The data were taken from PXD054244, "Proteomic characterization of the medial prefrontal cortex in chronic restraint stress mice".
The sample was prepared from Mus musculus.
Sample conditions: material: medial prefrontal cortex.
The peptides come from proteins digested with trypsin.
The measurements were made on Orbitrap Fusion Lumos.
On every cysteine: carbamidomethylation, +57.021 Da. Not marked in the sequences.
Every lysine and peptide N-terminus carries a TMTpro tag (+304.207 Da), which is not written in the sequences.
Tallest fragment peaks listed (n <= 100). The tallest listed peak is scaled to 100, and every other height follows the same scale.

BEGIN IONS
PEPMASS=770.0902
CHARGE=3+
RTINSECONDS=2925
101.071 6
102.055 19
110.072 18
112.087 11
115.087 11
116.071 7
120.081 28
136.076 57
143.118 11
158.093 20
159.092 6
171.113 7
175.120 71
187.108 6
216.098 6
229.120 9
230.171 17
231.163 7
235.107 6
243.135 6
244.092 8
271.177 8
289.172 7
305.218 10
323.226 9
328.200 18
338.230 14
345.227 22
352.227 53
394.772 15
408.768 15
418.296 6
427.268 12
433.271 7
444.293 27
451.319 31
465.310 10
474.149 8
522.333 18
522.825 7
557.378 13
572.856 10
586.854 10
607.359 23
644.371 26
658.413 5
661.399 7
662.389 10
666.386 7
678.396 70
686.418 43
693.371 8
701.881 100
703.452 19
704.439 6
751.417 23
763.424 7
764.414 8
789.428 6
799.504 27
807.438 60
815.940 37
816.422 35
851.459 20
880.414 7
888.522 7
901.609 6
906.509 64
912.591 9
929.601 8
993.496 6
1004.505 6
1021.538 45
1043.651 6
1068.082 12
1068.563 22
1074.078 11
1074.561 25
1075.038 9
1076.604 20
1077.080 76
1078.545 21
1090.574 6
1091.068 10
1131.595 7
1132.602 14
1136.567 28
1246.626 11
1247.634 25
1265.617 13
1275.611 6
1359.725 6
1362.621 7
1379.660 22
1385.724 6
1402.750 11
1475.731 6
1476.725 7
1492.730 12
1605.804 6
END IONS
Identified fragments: {"Imm-E": 102.055, "Imm-R-NH3": 112.087, "Imm-Y": 136.076, "GL-CO internal": 143.118, "y1-NH3+": 158.093, "GL internal": 171.113, "y1+": 175.120, "NE-CO internal": 216.098, "VE internal": 229.120, "b1++": 231.163, "AY internal": 235.107, "LE internal": 243.135, "NE internal": 244.092, "y2-NH3+": 271.177, "cleaved tag": 305.218, "y3-NH3+": 328.200, "y3+": 345.227, "b3++": 352.227, "b4++": 408.768, "y4-NH3+": 427.268, "y4+": 444.293, "b5++": 465.310, "NEDD internal": 474.149, "b6++": 522.333, "b2-NH3+": 557.378, "b7++": 586.854, "y5+": 607.359, "b8++": 644.371, "y6+": 678.396, "b3-NH3+": 686.418, "b9-NH3++": 693.371, "b9++": 701.881, "b3+": 703.452, "b10++": 751.417, "precursor-NH3+++": 764.414, "y7-H2O+": 789.428, "b4-NH3+": 799.504, "y7+": 807.438, "b11++": 815.940, "b12++": 851.459, "y8+": 906.509, "b5-NH3+": 912.591, "y9-NH3+": 1004.505, "y9+": 1021.538, "b6+": 1043.651, "y10+": 1136.567, "y11+": 1265.617, "y12-NH3+": 1362.621, "y12+": 1379.660, "b9-NH3+": 1385.724, "b9+": 1402.750, "y13+": 1492.730, "y14+": 1605.804}
Top candidate: RLEIINEDDVEAYVGLR (confidence 0.99)
Modified residues: only the fixed ones
Molecular formula: C95[13C]7H167N25[15N]2O33
Precursor mass error: +4.0 ppm
Intensity explained: 66%
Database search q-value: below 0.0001
Source protein: BDNF/NT-3 growth factors receptor (Ntrk2, P15209)
Residues: 78-94
Taxon: Mus musculus
Order taken from the database: L2-E3, G15-L16